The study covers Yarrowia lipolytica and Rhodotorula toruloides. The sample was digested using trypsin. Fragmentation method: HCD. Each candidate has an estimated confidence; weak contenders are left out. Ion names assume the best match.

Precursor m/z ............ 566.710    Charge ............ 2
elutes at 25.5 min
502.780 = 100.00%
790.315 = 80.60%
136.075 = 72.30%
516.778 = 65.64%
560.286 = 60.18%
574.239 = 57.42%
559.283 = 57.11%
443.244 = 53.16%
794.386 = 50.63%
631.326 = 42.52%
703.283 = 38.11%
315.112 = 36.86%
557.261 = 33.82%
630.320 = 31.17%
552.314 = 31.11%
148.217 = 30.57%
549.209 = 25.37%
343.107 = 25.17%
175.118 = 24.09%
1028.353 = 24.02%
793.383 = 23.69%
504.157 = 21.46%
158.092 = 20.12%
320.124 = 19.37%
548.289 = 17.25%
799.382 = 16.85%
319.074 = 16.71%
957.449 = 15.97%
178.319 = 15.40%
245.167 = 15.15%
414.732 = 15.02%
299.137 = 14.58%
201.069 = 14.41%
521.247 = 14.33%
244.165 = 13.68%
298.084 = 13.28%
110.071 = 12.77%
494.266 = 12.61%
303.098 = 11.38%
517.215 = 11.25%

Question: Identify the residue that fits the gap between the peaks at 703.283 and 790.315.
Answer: It works out to 87.032, which fits serine (S) (residue mass 87.032).

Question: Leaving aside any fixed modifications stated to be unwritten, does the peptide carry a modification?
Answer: Modified: yes (N-ethylmaleimide on C2 and N-ethylmaleimide on C7).

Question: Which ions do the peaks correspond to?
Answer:
  175.118 y1 +R
  517.215 y4 +GC(+125.05)G
  574.239 y5 +G
  703.283 y6 +E
  790.315 y7 +S
  343.107 b2 +NC(+125.05)
  158.092 y1-NH3
  315.112 a2

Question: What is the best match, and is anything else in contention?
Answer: NC(+125.05)SEGGC(+125.05)GR
How sure: confident, 99%

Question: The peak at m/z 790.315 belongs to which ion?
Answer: m/z 790.315, ion y7, the last 7 residues (SEGGCGR), charge 1+.

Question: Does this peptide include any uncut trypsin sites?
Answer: Zero.

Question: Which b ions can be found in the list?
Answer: b2.

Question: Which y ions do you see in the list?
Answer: y1, y4, y5, y6 and y7.